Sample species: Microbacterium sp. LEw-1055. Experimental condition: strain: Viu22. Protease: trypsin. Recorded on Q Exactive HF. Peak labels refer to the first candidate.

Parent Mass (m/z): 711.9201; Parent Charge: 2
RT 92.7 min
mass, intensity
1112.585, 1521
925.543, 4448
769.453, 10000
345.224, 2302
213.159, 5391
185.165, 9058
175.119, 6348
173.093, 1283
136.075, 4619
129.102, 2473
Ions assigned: y1+ at 175.119, y3+ at 345.224, y7+ at 769.453, y9+ at 925.543, b2+ at 213.159, a2+ at 185.165
Top candidate: LVVDAGVPLVDAVR
Estimated confidence: probable, 90%
Calculated monoisotopic mass: 1421.8242 Da
Precursor error: +1.0 ppm
Matched intensity: 79%
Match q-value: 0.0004
Precursor neutral mass: 1421.826 Da
Residues whose order the peaks leave open: L1-V2, V3-A5, G6-V7, P8-D11, A12-V13